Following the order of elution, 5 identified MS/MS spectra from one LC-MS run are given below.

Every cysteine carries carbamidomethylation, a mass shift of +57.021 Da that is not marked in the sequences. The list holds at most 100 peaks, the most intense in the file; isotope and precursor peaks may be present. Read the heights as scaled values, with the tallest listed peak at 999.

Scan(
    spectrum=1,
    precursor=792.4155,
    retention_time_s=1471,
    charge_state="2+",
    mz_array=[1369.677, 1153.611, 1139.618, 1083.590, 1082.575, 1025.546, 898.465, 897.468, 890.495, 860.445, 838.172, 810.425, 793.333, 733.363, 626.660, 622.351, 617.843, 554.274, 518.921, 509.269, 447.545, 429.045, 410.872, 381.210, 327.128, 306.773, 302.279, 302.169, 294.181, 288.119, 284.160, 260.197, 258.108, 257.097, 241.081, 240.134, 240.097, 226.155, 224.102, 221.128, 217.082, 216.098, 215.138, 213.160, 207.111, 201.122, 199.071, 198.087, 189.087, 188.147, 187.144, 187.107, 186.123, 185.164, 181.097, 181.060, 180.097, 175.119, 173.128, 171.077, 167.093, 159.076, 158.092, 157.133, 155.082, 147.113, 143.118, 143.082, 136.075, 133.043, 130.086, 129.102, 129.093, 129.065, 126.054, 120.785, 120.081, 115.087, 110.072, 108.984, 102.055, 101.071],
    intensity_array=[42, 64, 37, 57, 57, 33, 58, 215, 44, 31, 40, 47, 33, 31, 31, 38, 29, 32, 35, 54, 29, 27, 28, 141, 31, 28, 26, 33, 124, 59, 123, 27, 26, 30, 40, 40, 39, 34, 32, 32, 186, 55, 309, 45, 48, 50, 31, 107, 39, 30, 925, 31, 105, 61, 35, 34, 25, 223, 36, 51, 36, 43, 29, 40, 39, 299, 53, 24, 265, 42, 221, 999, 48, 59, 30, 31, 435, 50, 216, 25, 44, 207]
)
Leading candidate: TLSEAGKSTSIQSFK
ID confidence: confident
Modified residues: none | Elemental formula: C68H114N18O25 | Precursor mass error: -2.4 ppm | Protein's organism: Homo sapiens
Fragment assignments: immonium Q 101.071; immonium E 102.055; immonium F 120.081; int(AG) 129.065; y1-18 129.102; y1-17 130.086; y1 147.113; int(ST-18) 171.077; int(LS-28) 173.128; int(GK) 186.123; a2 187.144; a2 isotope 188.147; int(ST) 189.087; int(QS-18) 198.087; int(SE-18) 199.071; int(LS) 201.122; b2 215.138; int(QS) 216.098; int(SE) 217.082; int(EAG-18) 240.097; int(EAG) 258.108; b3-18 284.160; int(SEA) 288.119; y2 294.181; b3 302.169; y3 381.210; y4 509.269; y5 622.351; y7 810.425; y8 897.468; y8 isotope 898.465; y9 1025.546; y10 1082.575; y11 1153.611; y13 1369.677

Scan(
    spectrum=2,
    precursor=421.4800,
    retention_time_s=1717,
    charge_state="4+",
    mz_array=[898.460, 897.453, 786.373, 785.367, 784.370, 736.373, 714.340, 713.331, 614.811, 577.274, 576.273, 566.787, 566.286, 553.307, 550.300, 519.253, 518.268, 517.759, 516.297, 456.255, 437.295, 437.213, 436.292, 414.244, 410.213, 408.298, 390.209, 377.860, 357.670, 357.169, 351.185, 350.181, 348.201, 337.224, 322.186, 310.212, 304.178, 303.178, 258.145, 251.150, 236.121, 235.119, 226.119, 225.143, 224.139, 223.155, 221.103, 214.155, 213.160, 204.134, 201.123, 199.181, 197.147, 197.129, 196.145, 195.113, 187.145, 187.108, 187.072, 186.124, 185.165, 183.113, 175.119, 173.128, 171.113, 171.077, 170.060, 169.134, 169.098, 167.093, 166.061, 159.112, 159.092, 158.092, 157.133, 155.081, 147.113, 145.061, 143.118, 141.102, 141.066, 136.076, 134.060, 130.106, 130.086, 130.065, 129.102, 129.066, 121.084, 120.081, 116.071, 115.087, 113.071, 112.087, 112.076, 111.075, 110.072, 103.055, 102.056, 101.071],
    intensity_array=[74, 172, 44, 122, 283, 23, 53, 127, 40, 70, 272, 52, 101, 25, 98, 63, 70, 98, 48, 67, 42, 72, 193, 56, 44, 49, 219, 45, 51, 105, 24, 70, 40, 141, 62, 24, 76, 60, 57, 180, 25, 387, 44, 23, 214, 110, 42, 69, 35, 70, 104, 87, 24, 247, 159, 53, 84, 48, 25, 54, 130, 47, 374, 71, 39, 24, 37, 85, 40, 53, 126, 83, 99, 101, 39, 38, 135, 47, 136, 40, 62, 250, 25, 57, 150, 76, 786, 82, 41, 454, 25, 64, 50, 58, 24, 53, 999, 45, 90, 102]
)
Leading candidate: QLIVPPHLAHGESGAR with an M+1 precursor
ID confidence: fairly confident
Modified residues: none | Elemental formula: C74H120N24O21 | Protein's organism: Homo sapiens
Fragment assignments: a1 101.071; immonium E 102.056; immonium H 110.072; immonium H isotope 111.075; immonium R-17 112.087; y1-17 158.092; y1 175.119; a2 214.155; b2-18 224.139; b2-18 isotope 225.143; y3 303.178; int(IVP) 310.212; int(HLA) 322.186; b3-18 337.224; int(PHL) 348.201; y7^2+ 357.169; y7^2+ isotope 357.670; y11^3+ 377.860; y4 390.209; y12^3+ 410.213; b4-18 436.292; b4-18 isotope 437.295; int(PPHLA) 516.297; y10^2+ 517.759; y5 519.253; y11^2+ 566.286; y11^2+ isotope 566.787; y6 576.273; y6 isotope 577.274; y12^2+ 614.811; y7 713.331; y7 isotope 714.340; y8 784.370; y8 isotope 785.367; y8 2nd isotope 786.373; y9 897.453; y9 isotope 898.460

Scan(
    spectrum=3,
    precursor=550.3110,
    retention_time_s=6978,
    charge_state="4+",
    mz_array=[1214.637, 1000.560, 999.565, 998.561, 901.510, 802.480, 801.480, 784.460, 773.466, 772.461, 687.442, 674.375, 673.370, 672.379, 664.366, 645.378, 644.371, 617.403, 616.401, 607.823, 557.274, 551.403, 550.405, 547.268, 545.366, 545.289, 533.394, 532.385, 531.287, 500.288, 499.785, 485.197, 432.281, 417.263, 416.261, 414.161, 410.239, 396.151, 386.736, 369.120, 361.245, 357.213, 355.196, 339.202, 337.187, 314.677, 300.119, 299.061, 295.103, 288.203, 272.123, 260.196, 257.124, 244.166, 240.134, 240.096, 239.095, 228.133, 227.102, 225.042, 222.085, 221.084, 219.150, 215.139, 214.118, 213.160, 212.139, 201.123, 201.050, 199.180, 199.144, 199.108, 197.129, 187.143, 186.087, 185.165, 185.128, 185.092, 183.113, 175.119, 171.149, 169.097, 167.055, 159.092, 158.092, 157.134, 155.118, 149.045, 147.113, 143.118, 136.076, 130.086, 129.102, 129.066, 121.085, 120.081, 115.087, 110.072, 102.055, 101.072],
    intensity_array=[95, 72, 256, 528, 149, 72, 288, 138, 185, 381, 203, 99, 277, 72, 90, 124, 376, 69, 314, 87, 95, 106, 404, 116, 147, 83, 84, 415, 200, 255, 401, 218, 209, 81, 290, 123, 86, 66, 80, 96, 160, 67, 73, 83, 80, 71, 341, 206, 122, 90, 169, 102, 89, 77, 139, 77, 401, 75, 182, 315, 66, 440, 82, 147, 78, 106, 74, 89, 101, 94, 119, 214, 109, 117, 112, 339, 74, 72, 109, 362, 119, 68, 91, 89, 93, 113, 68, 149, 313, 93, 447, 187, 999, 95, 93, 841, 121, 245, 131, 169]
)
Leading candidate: M(ox)KLGVQVVITDPEKLDQIR
ID confidence: confident
Modified residues: oxidation on M1 | Elemental formula: C96H168N26O30S | Precursor mass error: +0.4 ppm | Protein's organism: Homo sapiens
Fragment assignments: immonium Q 101.072; immonium E 102.055; y1-17 158.092; y1 175.119; b2-64 212.139; y2 288.203; b6^2+ 337.187; int(PEK) 355.196; int(KLD) 357.213; y6^2+ 386.736; y3 416.261; y3 isotope 417.263; y8^2+ 499.785; y8^2+ isotope 500.288; y4 531.287; y10^2+ 607.823; y5 644.371; a6 645.378; y11^2+ 664.366; b6 673.370; b6 isotope 674.375; y6 772.461; y6 isotope 773.466; y7 901.510; y8 998.561; y8 isotope 999.565; y8 2nd isotope 1000.560; y10 1214.637

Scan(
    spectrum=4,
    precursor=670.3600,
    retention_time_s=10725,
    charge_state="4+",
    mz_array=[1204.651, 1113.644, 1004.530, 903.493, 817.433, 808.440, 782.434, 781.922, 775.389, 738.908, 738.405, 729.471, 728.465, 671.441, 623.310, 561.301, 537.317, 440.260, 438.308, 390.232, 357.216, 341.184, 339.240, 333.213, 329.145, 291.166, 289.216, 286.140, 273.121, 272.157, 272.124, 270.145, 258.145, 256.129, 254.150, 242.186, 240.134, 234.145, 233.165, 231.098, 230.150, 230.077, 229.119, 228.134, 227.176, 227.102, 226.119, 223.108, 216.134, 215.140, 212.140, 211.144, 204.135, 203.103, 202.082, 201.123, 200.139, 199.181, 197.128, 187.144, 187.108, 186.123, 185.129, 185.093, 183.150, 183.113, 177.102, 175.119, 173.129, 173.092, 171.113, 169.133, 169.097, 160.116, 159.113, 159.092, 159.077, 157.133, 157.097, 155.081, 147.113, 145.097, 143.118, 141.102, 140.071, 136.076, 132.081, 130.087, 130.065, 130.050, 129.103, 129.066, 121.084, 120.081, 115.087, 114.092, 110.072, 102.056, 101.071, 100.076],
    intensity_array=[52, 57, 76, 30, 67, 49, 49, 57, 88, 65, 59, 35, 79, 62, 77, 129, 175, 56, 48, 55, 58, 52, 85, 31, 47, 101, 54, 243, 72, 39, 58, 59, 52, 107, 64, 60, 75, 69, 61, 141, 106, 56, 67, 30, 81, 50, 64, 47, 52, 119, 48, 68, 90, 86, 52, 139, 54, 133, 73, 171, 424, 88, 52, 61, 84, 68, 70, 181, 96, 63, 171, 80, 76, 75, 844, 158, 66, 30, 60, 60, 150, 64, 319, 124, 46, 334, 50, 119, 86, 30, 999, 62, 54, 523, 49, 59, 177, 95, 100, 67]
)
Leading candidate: ATTLSNAVSSLASTGLSLTKVDEREK
ID confidence: fairly confident
Modified residues: none | Elemental formula: C112H196N32O43 | Precursor mass error: -0.9 ppm | Protein's organism: Homo sapiens
Fragment assignments: immonium E 102.056; y1-18 129.103; y2-17^2+ 130.065; y1-17 130.087; a2 145.097; y1 147.113; b2-18 155.081; b2 173.092; b3-18 256.129; y2-18 258.145; y4 561.301; y13^2+ 738.405; y13^2+ isotope 738.908; y6 775.389; y14^2+ 781.922; y15-18^2+ 808.440; y15^2+ 817.433; y7 903.493; y8 1004.530; y10 1204.651

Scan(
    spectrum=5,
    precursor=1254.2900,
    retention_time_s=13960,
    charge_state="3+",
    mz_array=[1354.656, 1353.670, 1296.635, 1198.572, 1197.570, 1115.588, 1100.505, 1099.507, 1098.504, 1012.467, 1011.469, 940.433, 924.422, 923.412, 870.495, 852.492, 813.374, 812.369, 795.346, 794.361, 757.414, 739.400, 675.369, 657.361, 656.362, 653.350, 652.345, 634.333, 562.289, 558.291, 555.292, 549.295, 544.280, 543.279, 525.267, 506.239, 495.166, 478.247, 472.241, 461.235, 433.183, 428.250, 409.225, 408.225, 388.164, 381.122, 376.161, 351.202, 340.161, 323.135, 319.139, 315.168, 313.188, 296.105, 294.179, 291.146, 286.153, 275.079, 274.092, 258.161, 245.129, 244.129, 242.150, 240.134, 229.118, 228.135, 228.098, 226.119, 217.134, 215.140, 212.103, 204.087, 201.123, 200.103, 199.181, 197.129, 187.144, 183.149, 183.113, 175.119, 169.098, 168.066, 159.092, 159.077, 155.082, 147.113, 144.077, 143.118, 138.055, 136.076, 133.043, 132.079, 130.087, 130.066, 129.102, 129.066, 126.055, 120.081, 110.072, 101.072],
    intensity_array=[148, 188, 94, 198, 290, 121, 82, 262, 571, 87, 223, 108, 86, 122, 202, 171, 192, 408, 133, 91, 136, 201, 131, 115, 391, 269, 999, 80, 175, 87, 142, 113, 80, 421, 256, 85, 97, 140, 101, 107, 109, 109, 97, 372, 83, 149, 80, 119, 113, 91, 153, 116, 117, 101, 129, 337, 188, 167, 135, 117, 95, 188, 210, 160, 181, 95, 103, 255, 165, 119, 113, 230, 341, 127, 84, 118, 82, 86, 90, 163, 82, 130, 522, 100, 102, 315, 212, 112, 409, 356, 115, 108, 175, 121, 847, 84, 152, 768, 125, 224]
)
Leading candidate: DIDKAITISSALQAGTVWVNCYGVVSAQCPFGGFK with an M+1 precursor
ID confidence: fairly confident
Modified residues: only the fixed ones | Elemental formula: C168H259N43O51S2 | Protein's organism: Homo sapiens
Fragment assignments: immonium Q 101.072; immonium F 120.081; int(AG) 129.066; y1-18 129.102; y1-17 130.087; immonium C(cam) 133.043; immonium Y 136.076; y1 147.113; int(SA) 159.077; immonium W 159.092; int(IT-28) 187.144; int(IT-18) 197.129; int(QA) 200.103; a2 201.123; int(IT) 215.140; int(PF-28) 217.134; b2 229.118; int(LQ) 242.150; int(DK) 244.129; int(PF) 245.129; int(VW-28) 258.161; int(NC) 275.079; int(VW) 286.153; y2 294.179; int(ALQ) 313.188; int(DKA) 315.168; y3 351.202; int(CYG) 381.122; y4 408.225; y4 isotope 409.225; int(IDKA) 428.250; b4 472.241; int(NCYG) 495.166; y9^2+ 506.239; b5-18 525.267; b5 543.279; b5 isotope 544.280; b11-18^2+ 549.295; y5 555.292; b11^2+ 558.291; y6 652.345; y6 isotope 653.350; b6 656.362; b6 isotope 657.361; b7-18 739.400; b7 757.414; y7-17 795.346; y7 812.369; y7 isotope 813.374; b8-18 852.492; b8 870.495; y8-17 923.412; y8-17 isotope 924.422; y8 940.433; y9 1011.469; y9 isotope 1012.467; y10 1098.504; y10 isotope 1099.507; y10 2nd isotope 1100.505; b11 1115.588; y11 1197.570; y11 isotope 1198.572; y12 1296.635; y13 1353.670

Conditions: The analysed material came from Homo sapiens. The digestion used trypsin. Dissociation method: HCD.